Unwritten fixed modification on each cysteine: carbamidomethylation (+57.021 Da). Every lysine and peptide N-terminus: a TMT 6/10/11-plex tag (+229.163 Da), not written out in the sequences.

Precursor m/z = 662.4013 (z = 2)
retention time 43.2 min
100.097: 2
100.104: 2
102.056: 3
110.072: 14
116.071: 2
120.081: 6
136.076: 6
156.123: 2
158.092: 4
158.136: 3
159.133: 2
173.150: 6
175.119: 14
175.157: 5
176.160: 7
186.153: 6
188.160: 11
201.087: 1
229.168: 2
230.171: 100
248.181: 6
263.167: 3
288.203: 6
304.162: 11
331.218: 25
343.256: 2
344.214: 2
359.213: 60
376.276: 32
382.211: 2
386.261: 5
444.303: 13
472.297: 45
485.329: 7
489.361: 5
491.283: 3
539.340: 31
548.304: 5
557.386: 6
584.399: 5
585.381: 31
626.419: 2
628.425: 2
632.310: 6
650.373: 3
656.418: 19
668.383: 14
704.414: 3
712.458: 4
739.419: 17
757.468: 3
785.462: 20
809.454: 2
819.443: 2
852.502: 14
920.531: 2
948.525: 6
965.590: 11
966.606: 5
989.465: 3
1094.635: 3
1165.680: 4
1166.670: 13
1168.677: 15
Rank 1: ELLAEYK (confidence 99%)
Formula: C56[13C]8H104N10[15N]2O17; Share of listed intensity explained: 69%; Bonds covered: 6 of 6; From protein: Sulfite oxidase, mitochondrial (Suox, Q8R086); Location: 151-157; Organism: Mus musculus; Observed mass: 1322.788 Da
Peak annotations:
  102.06 imm(E)
  136.08 imm(Y)
  201.09 internal AE
  230.17 whole tag
  331.22 a1
  359.21 b1
  376.28 y1
  444.30 a2
  472.30 b2
  539.34 y2
  557.39 a3
  585.38 b3
  628.43 a4
  650.37 y3-H2O
  656.42 b4
  668.38 y3
  739.42 y4
  757.47 a5
  785.46 b5
  852.50 y5
  920.53 a6
  948.53 b6
  965.59 y6

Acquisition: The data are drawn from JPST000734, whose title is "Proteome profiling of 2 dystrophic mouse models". Sample origin: Mus musculus. Conditions of this sample: strain: C57BL/6 background; material: tibialis anterior muscle; health: mixed: healthy and Duchenne muscular dystrophy models; multiplexed genotypes: wild type, mdx, mdx52 (3 mice each); fraction: IEF fraction 49. Digested with trypsin. Recorded with HCD fragmentation (instrument: Q Exactive).